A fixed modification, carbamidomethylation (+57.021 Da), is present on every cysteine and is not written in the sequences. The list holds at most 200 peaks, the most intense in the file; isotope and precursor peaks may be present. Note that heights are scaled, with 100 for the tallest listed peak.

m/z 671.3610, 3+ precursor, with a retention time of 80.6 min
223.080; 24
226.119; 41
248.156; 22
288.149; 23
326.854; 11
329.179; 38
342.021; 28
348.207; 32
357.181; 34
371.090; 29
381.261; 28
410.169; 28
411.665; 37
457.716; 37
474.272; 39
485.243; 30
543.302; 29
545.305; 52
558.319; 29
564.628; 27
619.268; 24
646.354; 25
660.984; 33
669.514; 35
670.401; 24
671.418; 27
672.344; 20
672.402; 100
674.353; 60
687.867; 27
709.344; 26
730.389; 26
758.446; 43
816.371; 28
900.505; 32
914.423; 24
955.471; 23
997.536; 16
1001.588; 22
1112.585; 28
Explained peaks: 474.272 = y4 | 545.305 = y5 | 674.353 = y6 | 900.505 = y8 | 914.423 = b8 | 1112.585 = b10
Peptide: MEESIPQVVVLLEAAVER [0.90]
Chemical formula: C88H150N22O29S | Precursor mass error: -2.4 ppm | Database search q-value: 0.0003

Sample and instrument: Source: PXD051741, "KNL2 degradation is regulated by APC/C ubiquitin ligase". Sample origin: Arabidopsis thaliana. Recorded for this sample: extract: IgG bead affinity purification, in-gel tryptic digest. The peptides come from proteins digested with trypsin. Data were collected on maXis.